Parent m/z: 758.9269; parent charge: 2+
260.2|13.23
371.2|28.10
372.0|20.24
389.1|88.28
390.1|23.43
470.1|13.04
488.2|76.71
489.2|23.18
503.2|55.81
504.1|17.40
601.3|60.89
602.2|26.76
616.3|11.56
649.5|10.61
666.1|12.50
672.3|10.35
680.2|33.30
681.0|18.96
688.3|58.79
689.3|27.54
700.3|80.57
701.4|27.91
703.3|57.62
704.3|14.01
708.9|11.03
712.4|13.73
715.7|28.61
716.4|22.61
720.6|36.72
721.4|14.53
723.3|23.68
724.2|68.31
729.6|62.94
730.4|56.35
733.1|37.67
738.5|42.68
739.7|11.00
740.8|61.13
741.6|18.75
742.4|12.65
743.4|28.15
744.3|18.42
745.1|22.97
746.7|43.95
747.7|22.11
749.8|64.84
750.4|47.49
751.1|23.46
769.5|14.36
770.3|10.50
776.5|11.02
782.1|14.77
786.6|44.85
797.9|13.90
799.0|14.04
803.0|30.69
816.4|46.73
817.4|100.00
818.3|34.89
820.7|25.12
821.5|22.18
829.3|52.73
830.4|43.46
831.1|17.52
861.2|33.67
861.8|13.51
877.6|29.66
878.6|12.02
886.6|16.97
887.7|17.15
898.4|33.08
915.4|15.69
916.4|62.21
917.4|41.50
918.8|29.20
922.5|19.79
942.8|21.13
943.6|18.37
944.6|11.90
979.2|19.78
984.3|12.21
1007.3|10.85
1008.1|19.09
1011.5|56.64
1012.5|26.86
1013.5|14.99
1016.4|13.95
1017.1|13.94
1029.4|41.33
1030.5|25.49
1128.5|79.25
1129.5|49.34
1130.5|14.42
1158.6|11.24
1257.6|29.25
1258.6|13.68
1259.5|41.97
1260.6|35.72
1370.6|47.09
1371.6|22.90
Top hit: [+57.0215]-SLTELVESIVEIK
Assignment confidence: 0.70
Precursor neutral mass: 1515.839 Da
Peak assignments: 260.2 [y2]; 371.2 [y3-H2O]; 389.1 [y3]; 390.1 [y3 M+1]; 470.1 [b4-H2O]; 488.2 [y4 or b4]; 601.3 [y5]; 602.2 [y5 M+1]; 672.3 [a6]; 688.3 [y6]; 689.3 [y6 M+1]; 700.3 [b6]; 701.4 [b6 M+1]; 749.8 [precursor-H2O^2]; 817.4 [y7]; 818.3 [y7 M+1]; 829.3 [b7]; 916.4 [y8]; 917.4 [y8 M+1]; 1011.5 [b9-H2O]; 1012.5 [b9-H2O M+1]; 1029.4 [b9 or y9]; 1128.5 [b10]; 1129.5 [b10 M+1]; 1158.6 [y10]; 1257.6 [b11]; 1258.6 [b11 M+1]; 1259.5 [y11]; 1260.6 [y11 M+1]; 1370.6 [b12]; 1371.6 [b12 M+1]

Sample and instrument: The proteins were cleaved with trypsin. The spectra were recorded with CID fragmentation. Fragment masses are of low resolution, good to about 0.5 m/z.